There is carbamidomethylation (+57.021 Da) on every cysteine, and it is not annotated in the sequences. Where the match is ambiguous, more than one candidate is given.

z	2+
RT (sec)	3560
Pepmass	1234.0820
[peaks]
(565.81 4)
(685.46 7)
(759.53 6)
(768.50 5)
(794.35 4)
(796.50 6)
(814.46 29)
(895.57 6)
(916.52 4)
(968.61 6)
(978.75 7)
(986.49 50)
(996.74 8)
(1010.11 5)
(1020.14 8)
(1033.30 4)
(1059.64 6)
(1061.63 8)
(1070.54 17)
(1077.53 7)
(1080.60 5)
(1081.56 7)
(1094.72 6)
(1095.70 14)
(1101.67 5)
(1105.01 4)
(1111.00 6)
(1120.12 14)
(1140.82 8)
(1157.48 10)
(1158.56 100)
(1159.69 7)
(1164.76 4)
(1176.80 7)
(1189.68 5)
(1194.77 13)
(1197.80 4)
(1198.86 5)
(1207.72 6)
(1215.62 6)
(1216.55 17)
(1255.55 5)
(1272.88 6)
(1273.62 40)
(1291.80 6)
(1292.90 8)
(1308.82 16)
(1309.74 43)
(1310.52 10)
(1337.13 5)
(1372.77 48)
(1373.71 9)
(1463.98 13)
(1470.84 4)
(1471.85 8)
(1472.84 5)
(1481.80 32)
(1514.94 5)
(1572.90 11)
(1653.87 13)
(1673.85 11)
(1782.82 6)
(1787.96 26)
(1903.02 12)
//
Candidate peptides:
1. VEVTK[Label:13C(6)15N(2)]DNTTVVDGDGDENSIDAR[Label:13C(6)15N(4)] (firm)
Monoisotopic mass: 2466.1477 Da; Share of listed intensity explained: 73%; Backbone bonds with an ion: 15 of 22; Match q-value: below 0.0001; From protein: Chaperonin GroEL (groEL, A6QIM7); Location: 321-343; Taxon: Staphylococcus aureus; Measured neutral mass: 2466.149 Da
Peak assignments: 685.46 [y6], 796.50 [y7-H2O], 814.46 [y7], 895.57 [b8], 986.49 [y9], 996.74 [b9], 1020.14 [y19++], 1061.63 [y20-H2O++], 1070.54 [y20++], 1077.53 [b10-H2O], 1095.70 [b10], 1101.67 [y10], 1120.12 [y21++], 1158.56 [y11], 1159.69 [y11 isotope], 1176.80 [b11-H2O], 1194.77 [b11], 1255.55 [y12-H2O], 1273.62 [y12], 1291.80 [b12-H2O], 1309.74 [b12], 1372.77 [y13], 1373.71 [y13 isotope], 1471.85 [y14], 1472.84 [y14 isotope], 1481.80 [b14], 1572.90 [y15], 1653.87 [b16], 1673.85 [y16], 1782.82 [b17], 1787.96 [y17], 1903.02 [y18]

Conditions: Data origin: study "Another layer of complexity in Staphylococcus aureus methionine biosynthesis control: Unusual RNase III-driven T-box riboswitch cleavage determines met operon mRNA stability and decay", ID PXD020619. The sample is from Staphylococcus aureus subsp. aureus str. Newman. Cleavage enzyme: trypsin. The experiment used CID for fragmentation. Expect fragment mass errors of up to 0.5 m/z.